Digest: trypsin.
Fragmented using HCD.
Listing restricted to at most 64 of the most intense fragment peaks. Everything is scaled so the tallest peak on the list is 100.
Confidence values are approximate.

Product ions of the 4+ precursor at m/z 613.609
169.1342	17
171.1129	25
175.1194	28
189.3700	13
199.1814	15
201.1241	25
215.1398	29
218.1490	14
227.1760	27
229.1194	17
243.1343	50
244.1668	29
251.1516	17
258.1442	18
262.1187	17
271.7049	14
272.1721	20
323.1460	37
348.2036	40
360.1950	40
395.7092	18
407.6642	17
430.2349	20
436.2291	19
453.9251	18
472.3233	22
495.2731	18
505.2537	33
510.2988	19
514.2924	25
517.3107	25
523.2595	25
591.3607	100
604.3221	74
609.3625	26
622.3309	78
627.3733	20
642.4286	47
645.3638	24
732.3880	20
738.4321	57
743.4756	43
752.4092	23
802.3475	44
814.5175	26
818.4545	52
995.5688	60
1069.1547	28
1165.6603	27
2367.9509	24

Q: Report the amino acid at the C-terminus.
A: Lysine (K)

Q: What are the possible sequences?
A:
1. NAHISVPVLELLGLSGLFPIHPK (confidence 0.99)

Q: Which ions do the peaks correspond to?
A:
ion	m/z
LG internal	171.11
LL-CO internal	199.18
IS internal	201.12
LE-CO internal	215.14
LL internal	227.18
LE internal	243.13
y2+	244.17
HI internal	251.15
GLS internal	258.14
b3+	323.15
PIH internal	348.20
b7++	360.20
b4+	436.23
FPIH internal	495.27
b5-H2O+	505.25
b5+	523.26
y5+	591.36
b6-H2O+	604.32
b6+	622.33
y6+	738.43
b8+	818.45
y9+	995.57
y11+	1165.66

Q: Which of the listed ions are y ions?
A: y2, y5, y6, y9 and y11.

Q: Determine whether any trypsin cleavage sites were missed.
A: No missed sites.

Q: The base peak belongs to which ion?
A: mz=591.3607; ion=y5+; description=the last 5 residues (PIHPK), charge 1+